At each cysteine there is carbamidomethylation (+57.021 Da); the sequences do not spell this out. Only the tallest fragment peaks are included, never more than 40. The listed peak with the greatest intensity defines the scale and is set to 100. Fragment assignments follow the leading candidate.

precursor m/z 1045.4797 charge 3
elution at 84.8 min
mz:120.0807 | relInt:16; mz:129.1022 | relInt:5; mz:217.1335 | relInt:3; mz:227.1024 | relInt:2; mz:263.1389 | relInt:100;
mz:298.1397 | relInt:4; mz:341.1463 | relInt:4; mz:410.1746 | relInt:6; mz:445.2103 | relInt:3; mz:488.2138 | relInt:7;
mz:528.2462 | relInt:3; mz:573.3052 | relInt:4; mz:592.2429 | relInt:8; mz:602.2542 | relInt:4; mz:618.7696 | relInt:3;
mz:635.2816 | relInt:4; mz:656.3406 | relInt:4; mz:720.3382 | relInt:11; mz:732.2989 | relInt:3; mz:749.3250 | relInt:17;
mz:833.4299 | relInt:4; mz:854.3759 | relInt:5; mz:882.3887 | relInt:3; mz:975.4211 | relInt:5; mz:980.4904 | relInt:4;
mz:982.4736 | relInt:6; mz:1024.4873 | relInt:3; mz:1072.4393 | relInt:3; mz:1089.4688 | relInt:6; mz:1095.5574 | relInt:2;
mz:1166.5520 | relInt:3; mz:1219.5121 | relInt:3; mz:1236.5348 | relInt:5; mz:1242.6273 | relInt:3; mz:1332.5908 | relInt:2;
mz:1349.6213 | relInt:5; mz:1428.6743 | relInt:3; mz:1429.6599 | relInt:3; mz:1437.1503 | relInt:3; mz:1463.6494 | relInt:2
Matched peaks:
m/z 263.14: y2 +PF
m/z 410.17: y3 +M[Oxidation]
m/z 854.38: y7
m/z 982.47: y8 +K
m/z 1095.56: y9 +L
m/z 1242.63: y10 +F
m/z 1428.67: y12 +GE
m/z 488.21: b4
m/z 635.28: b5 +F
m/z 749.33: b6 +N
m/z 975.42: b8 +PE
m/z 1089.47: b9 +N
m/z 1236.53: b10 +F
m/z 1349.62: b11 +L
m/z 1463.65: b12 +N
m/z 1437.15: y24-NH3 2+
m/z 732.30: b6-NH3
m/z 1072.44: b9-NH3
m/z 1219.51: b10-NH3
m/z 1332.59: b11-NH3
m/z 217.13: a2
m/z 227.10: int. PE
m/z 298.14: int. PEA
m/z 341.15: int. PNE
m/z 445.21: int. PEAF
m/z 592.24: int. PEAFM[Oxidation]
m/z 602.25: int. PNEFN
m/z 120.08: Imm-F
Plausible peptides:
* FPNEFNPENFLNDQGEFLKPEAFM[Oxidation]PF: 0.98
Modifications: oxidation on M24 | Calculated mass: 3133.4168 Da | Intensity explained: 83% | Bond coverage: 15 of 25 | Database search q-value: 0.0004

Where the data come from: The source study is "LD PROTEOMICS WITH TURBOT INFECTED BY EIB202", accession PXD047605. Organism: Scophthalmus maximus. Sample conditions: material: liver lipid droplets; time: 48 hours post-injection; treatment: PBS injection (control). enzyme=trypsin. Peptides were fragmented with HCD and the spectra were recorded on Q Exactive HF.